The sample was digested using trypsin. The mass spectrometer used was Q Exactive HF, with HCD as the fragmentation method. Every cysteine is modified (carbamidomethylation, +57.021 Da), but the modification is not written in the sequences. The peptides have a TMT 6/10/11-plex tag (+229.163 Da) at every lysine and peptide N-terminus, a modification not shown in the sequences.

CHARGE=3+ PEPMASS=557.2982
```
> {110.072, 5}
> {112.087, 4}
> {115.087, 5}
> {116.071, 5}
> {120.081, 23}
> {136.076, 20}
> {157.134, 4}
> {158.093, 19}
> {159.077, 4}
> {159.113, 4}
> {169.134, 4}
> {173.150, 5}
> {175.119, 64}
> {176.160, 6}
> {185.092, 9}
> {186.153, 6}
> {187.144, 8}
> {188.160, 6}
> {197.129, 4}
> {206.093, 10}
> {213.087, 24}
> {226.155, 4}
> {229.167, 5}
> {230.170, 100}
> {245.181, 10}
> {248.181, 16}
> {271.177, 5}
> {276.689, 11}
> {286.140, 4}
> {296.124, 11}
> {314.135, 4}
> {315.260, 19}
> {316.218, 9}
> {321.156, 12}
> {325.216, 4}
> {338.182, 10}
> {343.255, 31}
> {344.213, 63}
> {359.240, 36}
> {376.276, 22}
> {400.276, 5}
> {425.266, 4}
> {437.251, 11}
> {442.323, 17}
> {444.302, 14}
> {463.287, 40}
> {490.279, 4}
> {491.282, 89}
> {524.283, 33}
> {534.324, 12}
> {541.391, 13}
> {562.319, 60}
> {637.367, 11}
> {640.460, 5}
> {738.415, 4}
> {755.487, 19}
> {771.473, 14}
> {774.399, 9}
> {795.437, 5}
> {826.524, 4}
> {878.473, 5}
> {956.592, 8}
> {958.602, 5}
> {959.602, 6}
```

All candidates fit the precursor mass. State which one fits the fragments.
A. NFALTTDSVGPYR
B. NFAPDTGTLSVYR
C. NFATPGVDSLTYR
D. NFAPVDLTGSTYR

Candidate B. b and y ions matched to peaks: 5 for A, 11 for B, 5 for C and 5 for D.

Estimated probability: 0.99
Ion assignments:
230.170 → intact tag
491.282 → b2
175.119 → y1
344.213 → b1
562.319 → b3
463.287 → a2
524.283 → y4
213.087 → internal-PD
120.081 → F immonium
136.076 → Y immonium
158.093 → y1-NH3
534.324 → a3
321.156 → y2-NH3
296.124 → internal-PDT-H2O
637.367 → y5
437.251 → y3
338.182 → y2
774.399 → b5
185.092 → internal-PD-CO
316.218 → a1
795.437 → y7
878.473 → y8-H2O
314.135 → internal-PDT
738.415 → y6
159.077 → internal-TG
112.087 → R-NH3 immonium
Likely co-fragmented peptide: IVVVDAIR [z=2] - y3 359.240, b2 442.323, b3 541.391, b4 640.460, b5 755.487, y7 771.473, b6 826.524